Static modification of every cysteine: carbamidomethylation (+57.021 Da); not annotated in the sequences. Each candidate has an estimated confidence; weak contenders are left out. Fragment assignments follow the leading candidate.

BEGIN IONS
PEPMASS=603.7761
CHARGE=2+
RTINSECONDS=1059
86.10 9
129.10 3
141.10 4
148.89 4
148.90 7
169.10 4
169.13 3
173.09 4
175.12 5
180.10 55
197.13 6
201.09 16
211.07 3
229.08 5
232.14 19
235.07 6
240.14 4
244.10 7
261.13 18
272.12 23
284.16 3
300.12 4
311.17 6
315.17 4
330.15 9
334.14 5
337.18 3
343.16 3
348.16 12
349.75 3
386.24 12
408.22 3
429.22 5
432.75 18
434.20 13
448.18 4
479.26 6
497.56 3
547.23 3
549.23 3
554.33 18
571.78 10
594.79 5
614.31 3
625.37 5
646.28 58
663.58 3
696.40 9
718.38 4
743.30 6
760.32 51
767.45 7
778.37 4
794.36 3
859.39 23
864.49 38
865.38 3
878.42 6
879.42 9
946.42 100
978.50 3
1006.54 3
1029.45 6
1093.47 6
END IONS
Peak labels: 946.42 -> y9, 646.28 -> y6, 760.32 -> y7, 859.39 -> y8, 232.14 -> y2, 261.13 -> b2, 434.20 -> y4, 348.16 -> b3, 571.78 -> precursor-CH4SO^2, 86.10 -> imm. L/I, 330.15 -> b3-H2O, 743.30 -> y7-NH3, 235.07 -> internal M(+15.99)S, 1093.47 -> y10, 1029.45 -> y10-CH4SO, 311.17 -> internal VNP, 197.13 -> b2-CH4SO, 175.12 -> y1, 334.14 -> internal M(+15.99)SV, 429.22 -> b4-H2O, 300.12 -> internal PDS, 448.18 -> internal M(+15.99)SVN, 549.23 -> y5, 547.23 -> y10^2, 284.16 -> b3-CH4SO
Proposed peptide: IM(+15.99)SVNPDSDGR (0.99)
Theoretical neutral mass: 1205.5347 Da
Mass error: +2.5 ppm
Bonds covered: 9 of 10
Protein match: protein disulfide-isomerase (TGME49_224060, A0A125YVC1)
Location: 414-424
Species: Toxoplasma gondii
Order not fixed by the main ion series: S8-D9

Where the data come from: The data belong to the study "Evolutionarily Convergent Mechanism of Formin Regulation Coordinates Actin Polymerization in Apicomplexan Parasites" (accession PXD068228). This sample is of Toxoplasma gondii ME49 origin. The sample: strain: ME49; extract: in-gel tryptic digest. Cleavage enzyme: trypsin. Measurements were performed with Orbitrap Eclipse as the instrument.